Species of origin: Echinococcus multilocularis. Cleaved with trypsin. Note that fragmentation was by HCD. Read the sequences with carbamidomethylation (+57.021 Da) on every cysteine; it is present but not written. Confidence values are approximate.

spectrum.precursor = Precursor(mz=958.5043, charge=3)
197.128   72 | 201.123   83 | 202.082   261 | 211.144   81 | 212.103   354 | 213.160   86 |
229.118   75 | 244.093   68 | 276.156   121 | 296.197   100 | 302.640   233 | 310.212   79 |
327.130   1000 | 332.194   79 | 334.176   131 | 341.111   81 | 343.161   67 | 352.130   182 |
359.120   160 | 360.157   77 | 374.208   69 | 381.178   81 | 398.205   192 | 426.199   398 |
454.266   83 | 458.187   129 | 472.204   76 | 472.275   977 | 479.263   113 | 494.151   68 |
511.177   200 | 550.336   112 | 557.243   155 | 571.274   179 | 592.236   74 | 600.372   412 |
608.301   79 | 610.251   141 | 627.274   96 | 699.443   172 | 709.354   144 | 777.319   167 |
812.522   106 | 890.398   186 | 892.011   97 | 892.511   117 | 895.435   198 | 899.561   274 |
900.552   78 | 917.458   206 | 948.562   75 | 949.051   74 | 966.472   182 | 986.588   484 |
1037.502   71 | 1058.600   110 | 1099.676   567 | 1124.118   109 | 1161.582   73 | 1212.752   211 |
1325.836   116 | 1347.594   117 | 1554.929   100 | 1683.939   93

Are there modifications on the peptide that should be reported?
Nope.

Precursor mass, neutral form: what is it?
2872.491 Da; that is (m/z − 1.00728) times 3.

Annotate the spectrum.
276.156: y2 +EK, 472.275: y4 +PV, 600.372: y5 +K, 699.443: y6 +V, 812.522: y7 +L, 899.561: y8 +S, 986.588: y9 +S, 1099.676: y10 +L, 550.336: y10^2, 1212.752: y11 +I, 1325.836: y12 +L, 1554.929: y14 +ND, 1683.939: y15 +E, 892.011: y16^2 +V, 948.562: y17^2 +I, 1058.600: y19^2 +GY, 1124.118: y20^2 +M, 202.082: b2 +SN, 627.274: b6, 454.266: y4-18, 511.177: b5-17, 610.251: b6-17, 197.128: int(PV), 201.123: int(LS), 212.103: int(NP), 213.160: int(IV), 229.118: int(VE), 244.093: int(EN), 327.130: int(PND), 334.176: int(GYI), 341.111: int(END-18), 343.161: int(VEN), 352.130: int(MGY), 359.120: int(END), 426.199: int(PNDV), 458.187: int(VEND), 472.204: int(ENDL), 557.243: int(PNDVM), 892.511: y16^2 isotope

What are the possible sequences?
1. SNPNDVMGYIVENDLILSSLVKPVEK (0.99)

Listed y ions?
y2, y4, y5, y6, y7, y8, y9, y10, y11, y12, y14, y15, y16, y17, y19 and y20.

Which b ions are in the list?
b2 and b6.

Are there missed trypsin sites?
The peptide contains none.